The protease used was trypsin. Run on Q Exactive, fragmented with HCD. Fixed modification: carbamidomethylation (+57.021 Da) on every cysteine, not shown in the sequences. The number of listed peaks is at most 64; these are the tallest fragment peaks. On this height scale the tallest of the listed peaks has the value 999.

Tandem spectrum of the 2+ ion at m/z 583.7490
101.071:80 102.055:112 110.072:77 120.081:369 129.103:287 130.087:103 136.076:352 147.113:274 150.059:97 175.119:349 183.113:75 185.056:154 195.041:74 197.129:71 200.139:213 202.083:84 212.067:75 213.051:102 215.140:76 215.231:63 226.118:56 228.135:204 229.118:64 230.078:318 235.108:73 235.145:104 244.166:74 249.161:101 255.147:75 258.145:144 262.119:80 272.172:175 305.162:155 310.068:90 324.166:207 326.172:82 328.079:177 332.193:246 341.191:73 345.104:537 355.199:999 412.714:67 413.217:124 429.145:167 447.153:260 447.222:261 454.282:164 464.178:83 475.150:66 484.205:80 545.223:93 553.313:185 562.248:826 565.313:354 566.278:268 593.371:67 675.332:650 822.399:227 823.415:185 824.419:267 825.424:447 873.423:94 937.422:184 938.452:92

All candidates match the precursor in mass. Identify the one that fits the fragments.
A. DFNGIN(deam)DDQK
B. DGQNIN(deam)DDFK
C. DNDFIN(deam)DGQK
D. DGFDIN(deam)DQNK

Choose C, DNDFIN(deam)DGQK.

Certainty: almost certain, 98%
Peak assignments:
- 101.07: Q immonium
- 120.08: F immonium
- 129.10: y1-H2O
- 130.09: y1-NH3
- 147.11: y1
- 202.08: a2
- 212.07: b2-H2O
- 213.05: b2-NH3
- 230.08: b2
- 258.15: y2-NH3
- 328.08: b3-NH3
- 332.19: y3
- 345.10: b3
- 447.22: y4
- 475.15: b4-NH3
- 545.22: y5-NH3
- 562.25: y5
- 675.33: y6
- 822.40: y7
- 937.42: y8